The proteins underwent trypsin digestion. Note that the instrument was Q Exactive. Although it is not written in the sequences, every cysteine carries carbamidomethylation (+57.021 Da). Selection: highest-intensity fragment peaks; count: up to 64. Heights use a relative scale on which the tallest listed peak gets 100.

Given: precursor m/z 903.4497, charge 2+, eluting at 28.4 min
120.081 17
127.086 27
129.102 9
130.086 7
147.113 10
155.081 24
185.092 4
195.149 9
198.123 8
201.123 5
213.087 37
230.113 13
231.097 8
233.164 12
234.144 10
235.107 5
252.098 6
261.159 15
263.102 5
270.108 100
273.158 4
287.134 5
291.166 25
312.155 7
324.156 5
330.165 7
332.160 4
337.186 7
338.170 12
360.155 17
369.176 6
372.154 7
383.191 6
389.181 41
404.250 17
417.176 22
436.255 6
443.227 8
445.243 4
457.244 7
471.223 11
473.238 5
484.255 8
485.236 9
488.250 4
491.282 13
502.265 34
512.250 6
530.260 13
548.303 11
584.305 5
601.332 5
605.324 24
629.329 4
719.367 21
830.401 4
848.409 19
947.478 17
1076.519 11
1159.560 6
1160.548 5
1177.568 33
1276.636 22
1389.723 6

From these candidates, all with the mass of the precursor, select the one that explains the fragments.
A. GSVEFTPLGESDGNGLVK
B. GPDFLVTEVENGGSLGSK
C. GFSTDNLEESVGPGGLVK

The answer is B, GPDFLVTEVENGGSLGSK.

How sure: 0.99
Fragment matches: b3 = 270.108, a4 = 389.181, int. PD = 213.087, a5 = 502.265, y12 = 1177.568, a2 = 127.086, y3 = 291.166, y7 = 605.324, b2 = 155.081, b4 = 417.176, y13 = 1276.636, y8 = 719.367, y9 = 848.409, int. PDF = 360.155, y10 = 947.478, y4 = 404.250, imm. F = 120.081, int. FL = 261.159, b5 = 530.260, y5 = 491.282, int. FL-CO = 233.164, y6 = 548.303, y11 = 1076.519, y1 = 147.113, y2 = 234.144, y1-H2O = 129.102, int. TE = 231.097, int. VTE = 330.165, int. VTE-H2O = 312.155, y1-NH3 = 130.086, y14 = 1389.723, b5-H2O = 512.250, b3-H2O = 252.098, y12-H2O = 1159.560, a6 = 601.332, y12-NH3 = 1160.548, int. DF = 263.102, int. DF-CO = 235.107, int. PDFL = 473.238, int. VT = 201.123, y3-H2O = 273.158, b6 = 629.329, y9-H2O = 830.401, int. PD-CO = 185.092